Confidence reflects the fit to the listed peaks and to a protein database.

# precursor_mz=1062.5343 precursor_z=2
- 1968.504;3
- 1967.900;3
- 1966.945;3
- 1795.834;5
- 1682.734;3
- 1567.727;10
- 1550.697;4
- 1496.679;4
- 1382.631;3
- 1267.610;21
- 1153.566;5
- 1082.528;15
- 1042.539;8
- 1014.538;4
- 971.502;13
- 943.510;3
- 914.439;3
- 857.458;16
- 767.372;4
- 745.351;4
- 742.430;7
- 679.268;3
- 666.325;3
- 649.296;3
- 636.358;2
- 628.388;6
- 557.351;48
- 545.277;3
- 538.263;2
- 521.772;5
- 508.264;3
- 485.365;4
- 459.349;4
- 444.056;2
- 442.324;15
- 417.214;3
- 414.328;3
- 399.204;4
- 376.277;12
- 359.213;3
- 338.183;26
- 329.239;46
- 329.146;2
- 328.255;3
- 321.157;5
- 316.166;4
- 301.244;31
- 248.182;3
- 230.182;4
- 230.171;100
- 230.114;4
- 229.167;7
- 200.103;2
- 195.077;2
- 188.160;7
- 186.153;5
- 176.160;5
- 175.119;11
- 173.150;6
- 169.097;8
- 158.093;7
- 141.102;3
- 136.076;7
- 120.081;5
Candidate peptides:
#1 [TMT6plex]-VLDANDNAPAFTQAEYR 0.99
Mods: a TMT 6/10/11-plex tag on the N-terminus | Chemical formula: C90[13C]4H143N24[15N]O31 | Monoisotopic mass: 2123.0486 Da | Precursor mass error: +2.5 ppm | Cleavages seen: 14 of 16 | Protein match: Protocadherin gamma A2 (Pcdhga2, Q91XY6) | Location: 232-248 | Measured neutral mass: 2123.054 Da | Stretches of unproven order: P9-A10, A14-E15
Peak labels: 230.171: whole tag, 557.351: b3+, 329.239: b1+, 301.244: a1+, 338.183: y2+, 1267.610: y11+, 857.458: b6+, 442.324: b2+, 1082.528: y9+, 971.502: b7+, 175.119: y1+, 1567.727: y14+, 1042.539: b8+, 169.097: int(AP), 742.430: b5+, 136.076: imm. Y, 158.093: y1-NH3+, 628.388: b4+, 120.081: imm. F, 1795.834: y16+, 1153.566: y10+, 321.157: y2-NH3+, 316.166: int(PAF), 1014.538: a8+, 1496.679: y13+, 230.114: int(TQ), 767.372: y6+, 1550.697: y14-NH3+, 1682.734: y15+, 649.296: y5-NH3+, 417.214: int(PAFT), 414.328: a2+, 545.277: int(PAFTQ), 1382.631: y12+, 914.439: y7+, 141.102: int(AP-CO), 666.325: y5+, 943.510: a7+, 329.146: int(QAE), 538.263: y4+, 200.103: int(QA)

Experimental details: Sample source (organism): Mus musculus. Recorded for this sample: material: cultured cortical neurons; time: 14-15 days in vitro; medium: Basal Medium Eagle with B-27, FBS, glucose, L-glutamine; extract: phosphopeptide enrichment; mixed conditions: control vector (channels 126-128C) and Slk knockdown shRNA (channels 129N-131). The peptides result from digestion with trypsin. The mass spectrometer used was Q Exactive, with HCD as the fragmentation method.